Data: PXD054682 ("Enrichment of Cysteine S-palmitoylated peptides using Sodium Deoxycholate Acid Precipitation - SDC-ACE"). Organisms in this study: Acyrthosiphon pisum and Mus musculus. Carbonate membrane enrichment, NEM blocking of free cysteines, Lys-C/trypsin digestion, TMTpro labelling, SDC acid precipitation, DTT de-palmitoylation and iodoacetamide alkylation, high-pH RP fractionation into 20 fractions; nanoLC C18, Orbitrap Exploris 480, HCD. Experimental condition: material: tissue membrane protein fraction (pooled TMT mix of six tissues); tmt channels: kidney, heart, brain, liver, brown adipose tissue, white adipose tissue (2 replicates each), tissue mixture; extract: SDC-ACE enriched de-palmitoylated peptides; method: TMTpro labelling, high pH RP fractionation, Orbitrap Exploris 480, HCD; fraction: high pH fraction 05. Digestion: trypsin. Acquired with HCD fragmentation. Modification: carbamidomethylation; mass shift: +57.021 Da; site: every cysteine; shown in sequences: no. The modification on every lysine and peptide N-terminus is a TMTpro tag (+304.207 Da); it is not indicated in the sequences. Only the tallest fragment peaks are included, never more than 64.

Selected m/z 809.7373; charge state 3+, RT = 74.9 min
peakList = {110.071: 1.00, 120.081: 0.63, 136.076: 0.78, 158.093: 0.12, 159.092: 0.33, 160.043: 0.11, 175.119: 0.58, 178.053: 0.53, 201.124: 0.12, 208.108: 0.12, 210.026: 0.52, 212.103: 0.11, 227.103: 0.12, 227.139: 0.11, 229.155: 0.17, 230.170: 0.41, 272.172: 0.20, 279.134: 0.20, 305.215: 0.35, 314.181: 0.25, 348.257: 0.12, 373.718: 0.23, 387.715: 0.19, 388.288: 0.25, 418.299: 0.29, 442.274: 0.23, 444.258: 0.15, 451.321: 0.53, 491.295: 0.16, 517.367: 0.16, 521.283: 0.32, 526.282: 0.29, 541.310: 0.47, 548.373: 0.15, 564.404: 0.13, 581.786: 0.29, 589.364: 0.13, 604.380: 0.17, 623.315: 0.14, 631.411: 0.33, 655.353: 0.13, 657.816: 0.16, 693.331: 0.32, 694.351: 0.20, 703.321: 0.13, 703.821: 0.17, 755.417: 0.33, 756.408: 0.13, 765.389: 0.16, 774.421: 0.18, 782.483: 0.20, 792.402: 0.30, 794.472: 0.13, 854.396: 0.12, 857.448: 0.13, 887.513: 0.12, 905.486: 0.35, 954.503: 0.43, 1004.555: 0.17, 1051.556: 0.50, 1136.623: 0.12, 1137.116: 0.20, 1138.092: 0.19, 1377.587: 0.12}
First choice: HQGFLCDCTVLVGDAQFR, 99%
Modifications: only the fixed ones
Theoretical neutral mass: 2426.1796 Da
Matched intensity: 36%
Bond coverage: 11 of 17
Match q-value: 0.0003
Species: Mus musculus
Precursor neutral mass: 2426.190 Da
Peak identities: 175.119 = y1 +R; 521.283 = y4 +AQF; 693.331 = y6 +GD; 792.402 = y7 +V; 905.486 = y8 +L; 1004.555 = y9 +V; 442.274 = b1 +H; 314.181 = b3 2+ +QG; 774.421 = b4 +F; 387.715 = b4 2+; 887.513 = b5 +L; 444.258 = b5 2+; 581.786 = b7 2+ +CD; 158.093 = y1-NH3; 756.408 = b4-H2O; 703.321 = b9-H2O 2+; 110.071 = imm. H; 120.081 = imm. F; 305.215 = whole tag; 703.821 = b9-H2O 2+ isotope